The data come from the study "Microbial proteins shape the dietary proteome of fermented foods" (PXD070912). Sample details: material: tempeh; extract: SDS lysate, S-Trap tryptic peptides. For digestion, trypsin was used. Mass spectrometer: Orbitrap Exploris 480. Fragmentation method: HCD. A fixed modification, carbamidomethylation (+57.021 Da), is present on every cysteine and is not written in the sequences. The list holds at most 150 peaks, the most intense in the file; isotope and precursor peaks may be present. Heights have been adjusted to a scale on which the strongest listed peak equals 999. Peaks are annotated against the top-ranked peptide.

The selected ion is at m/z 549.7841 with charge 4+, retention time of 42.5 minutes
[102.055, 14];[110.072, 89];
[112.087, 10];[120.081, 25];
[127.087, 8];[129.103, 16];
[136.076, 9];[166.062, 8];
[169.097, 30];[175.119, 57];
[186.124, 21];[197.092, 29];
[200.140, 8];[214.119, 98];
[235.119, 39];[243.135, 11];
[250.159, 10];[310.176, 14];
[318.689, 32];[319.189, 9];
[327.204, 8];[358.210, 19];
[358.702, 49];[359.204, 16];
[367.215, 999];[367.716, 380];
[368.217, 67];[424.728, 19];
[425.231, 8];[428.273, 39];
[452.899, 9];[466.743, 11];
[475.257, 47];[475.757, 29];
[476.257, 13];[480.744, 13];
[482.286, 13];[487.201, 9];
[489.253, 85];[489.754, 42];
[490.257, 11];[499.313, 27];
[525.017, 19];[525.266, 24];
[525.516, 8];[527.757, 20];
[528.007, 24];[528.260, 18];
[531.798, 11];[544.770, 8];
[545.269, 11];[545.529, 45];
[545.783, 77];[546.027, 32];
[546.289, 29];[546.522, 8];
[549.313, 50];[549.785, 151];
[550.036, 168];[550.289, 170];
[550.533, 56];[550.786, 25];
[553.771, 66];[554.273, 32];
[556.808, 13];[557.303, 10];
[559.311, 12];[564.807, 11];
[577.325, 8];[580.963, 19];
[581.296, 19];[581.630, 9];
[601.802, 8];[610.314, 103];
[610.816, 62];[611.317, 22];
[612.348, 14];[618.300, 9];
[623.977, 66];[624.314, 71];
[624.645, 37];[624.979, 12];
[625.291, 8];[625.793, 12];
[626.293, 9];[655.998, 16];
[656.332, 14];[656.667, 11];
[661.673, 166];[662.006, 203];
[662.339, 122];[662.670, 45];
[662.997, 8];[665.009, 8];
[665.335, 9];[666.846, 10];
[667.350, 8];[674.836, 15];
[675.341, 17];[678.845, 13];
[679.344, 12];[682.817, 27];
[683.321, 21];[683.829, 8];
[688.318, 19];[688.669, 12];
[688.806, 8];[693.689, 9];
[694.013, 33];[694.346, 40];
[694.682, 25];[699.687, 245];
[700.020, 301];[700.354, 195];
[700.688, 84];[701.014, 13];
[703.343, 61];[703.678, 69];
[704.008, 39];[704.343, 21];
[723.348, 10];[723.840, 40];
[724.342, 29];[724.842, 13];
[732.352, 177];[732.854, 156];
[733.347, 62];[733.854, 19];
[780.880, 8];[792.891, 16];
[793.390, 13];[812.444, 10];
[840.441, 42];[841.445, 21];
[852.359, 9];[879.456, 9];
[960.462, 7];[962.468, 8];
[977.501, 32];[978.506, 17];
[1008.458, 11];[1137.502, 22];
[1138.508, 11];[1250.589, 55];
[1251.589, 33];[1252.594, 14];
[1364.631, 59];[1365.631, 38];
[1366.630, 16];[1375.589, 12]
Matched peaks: {"175.119": "y1", "428.273": "y3", "499.313": "y4", "250.159": "y4++", "318.689": "y5++", "367.215": "y6++", "424.728": "y7++", "553.771": "y9++", "678.845": "y11++", "452.899": "y11+++", "792.891": "y13++", "580.963": "y14+++", "623.977": "y15+++", "661.673": "y16+++", "699.687": "y17+++", "525.017": "y17++++", "214.119": "b2", "327.204": "b3", "612.348": "b5", "840.441": "b7", "977.501": "b8", "489.253": "b8++", "610.314": "b10++", "674.836": "b11++", "732.352": "b12++", "780.880": "b13++", "482.286": "y4-NH3", "358.702": "y6-NH3++", "544.770": "y9-H2O++", "197.092": "b2-NH3", "310.176": "b3-NH3", "480.744": "b8-NH3++", "601.802": "b10-NH3++", "723.348": "b12-H2O++", "723.840": "b12-NH3++", "186.124": "a2", "812.444": "a7", "545.529": "prec-NH3++++", "549.785": "prec++++", "169.097": "internal AP", "235.119": "internal PH", "243.135": "internal LE", "487.201": "internal LEED", "559.311": "internal PHAPR", "102.055": "E immonium", "110.072": "H immonium", "112.087": "R-NH3 immonium", "319.189": "y5++ isotope", "359.204": "y6-NH3++ isotope", "367.716": "y6++ isotope", "368.217": "y6++ 2nd isotope", "425.231": "y7++ isotope", "489.754": "b8++ isotope", "490.257": "b8++ 2nd isotope", "525.266": "y17++++ isotope", "525.516": "y17++++ 2nd isotope", "545.269": "y9-H2O++ isotope", "545.783": "prec-NH3++++ isotope", "550.036": "prec++++ isotope", "550.289": "prec++++ 2nd isotope", "554.273": "y9++ isotope", "581.296": "y14+++ isotope", "581.630": "y14+++ 2nd isotope", "610.816": "b10++ isotope", "611.317": "b10++ 2nd isotope", "624.314": "y15+++ isotope", "624.645": "y15+++ 2nd isotope", "624.979": "y15+++ 3rd isotope", "662.006": "y16+++ isotope", "662.339": "y16+++ 2nd isotope", "662.670": "y16+++ 3rd isotope", "675.341": "b11++ isotope", "679.344": "y11++ isotope", "700.020": "y17+++ isotope", "700.354": "y17+++ 2nd isotope", "700.688": "y17+++ 3rd isotope", "724.342": "b12-NH3++ isotope", "724.842": "b12-NH3++ 2nd isotope", "732.854": "b12++ isotope", "793.390": "y13++ isotope", "841.445": "b7 isotope", "978.506": "b8 isotope"}
Matches:
- VNLERPMHLEEDPHAPRR (0.99)
Elemental formula: C93H150N32O28S; Calculated monoisotopic mass: 2195.1018 Da; Share of listed intensity explained: 79%; Backbone bonds with an ion: 15 of 17; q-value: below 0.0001; Measured neutral mass: 2195.107 Da; Stretches of unproven order: P6-M7, P16-R17